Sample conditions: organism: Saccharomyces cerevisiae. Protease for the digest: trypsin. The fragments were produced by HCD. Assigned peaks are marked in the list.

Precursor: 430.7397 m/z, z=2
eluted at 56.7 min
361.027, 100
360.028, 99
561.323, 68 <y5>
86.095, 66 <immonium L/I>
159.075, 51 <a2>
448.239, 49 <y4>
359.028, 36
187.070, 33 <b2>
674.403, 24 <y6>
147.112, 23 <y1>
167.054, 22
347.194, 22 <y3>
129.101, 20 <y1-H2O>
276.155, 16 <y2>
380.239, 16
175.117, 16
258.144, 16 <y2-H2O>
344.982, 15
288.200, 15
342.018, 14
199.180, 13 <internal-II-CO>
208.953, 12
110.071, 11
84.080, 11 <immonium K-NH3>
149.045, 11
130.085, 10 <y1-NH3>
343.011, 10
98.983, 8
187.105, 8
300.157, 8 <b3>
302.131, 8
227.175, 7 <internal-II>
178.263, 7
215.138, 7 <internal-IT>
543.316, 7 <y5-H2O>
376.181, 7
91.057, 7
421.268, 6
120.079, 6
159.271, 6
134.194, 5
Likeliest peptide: DAIITAEK
How sure: near certain
Chemical formula: C37H65N9O14; Theoretical neutral mass: 859.4651 Da; Precursor error: -0.3 ppm; Share of listed intensity explained: 50%; Neutral mass: 859.465 Da; Residues whose order the peaks leave open: D1-A2